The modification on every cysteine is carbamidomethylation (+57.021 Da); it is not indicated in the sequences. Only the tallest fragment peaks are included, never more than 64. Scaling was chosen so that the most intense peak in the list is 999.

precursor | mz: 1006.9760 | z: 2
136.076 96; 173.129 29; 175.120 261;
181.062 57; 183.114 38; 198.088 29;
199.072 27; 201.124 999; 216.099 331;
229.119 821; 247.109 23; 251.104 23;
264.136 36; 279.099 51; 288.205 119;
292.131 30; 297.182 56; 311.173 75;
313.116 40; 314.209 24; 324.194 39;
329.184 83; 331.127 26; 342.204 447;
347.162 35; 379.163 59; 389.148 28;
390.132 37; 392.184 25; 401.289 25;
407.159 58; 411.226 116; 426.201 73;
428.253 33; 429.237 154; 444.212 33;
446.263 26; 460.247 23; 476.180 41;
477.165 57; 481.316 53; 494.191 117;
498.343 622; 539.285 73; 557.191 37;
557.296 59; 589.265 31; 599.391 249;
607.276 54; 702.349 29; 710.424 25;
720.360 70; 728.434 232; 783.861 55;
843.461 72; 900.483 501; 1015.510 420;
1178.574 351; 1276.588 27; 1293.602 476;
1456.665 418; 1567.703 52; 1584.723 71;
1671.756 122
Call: DLLSQYDYDGDETPIIR - 99%
Mods: none
Monoisotopic mass: 2011.9375 Da
Explained intensity: 91%
Cleavages seen: 15 of 16
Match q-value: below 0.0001
Annotated peaks: 201.124 a2, 229.119 b2, 498.343 y4, 900.483 y8, 1293.602 y11, 342.204 b3, 1015.510 y9, 1456.665 y12, 1178.574 y10, 216.099 int SQ, 175.120 y1, 599.391 y5, 728.434 y6, 429.237 b4, 1671.756 y14, 288.205 y2, 494.191 int SQYD, 411.226 b4-H2O, 136.076 immonium Y, 329.184 int LSQ, 311.173 int LSQ-H2O, 539.285 b5-H2O, 843.461 y7, 1584.723 y13, 720.360 b6, 557.296 b5, 379.163 int SQY, 407.159 int QYD, 783.861 y13-H2O++, 481.316 y4-NH3, 1567.703 y13-NH3, 279.099 int YD, 324.194 b3-H2O, 557.191 int YDYD, 264.136 int QY-CO, 292.131 int QY, 198.088 int SQ-H2O, 702.349 b6-H2O, 710.424 y6-H2O, 401.289 y3, 314.209 a3, 251.104 int YD-CO

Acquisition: Proteomic stable isotope probing was used to identify active members of mouse cecal microbiota that assimilate carbon from glucose. Cecal microbiota were incubated anaerobically in deoxygenated M9 medium with 100% U-13C glucose, and proteins were analysed by metaproteomics to measure 13C incorporation. Experimental condition: organism: mouse cecal microbiota; treatment: 100% U-13C glucose labelling; medium: deoxygenated M9 medium with 0.3 g/L sodium thioglycolate; setting: anaerobic incubation. Proteins were digested with trypsin. MS/MS on Orbitrap Fusion Lumos, fragmentation by HCD.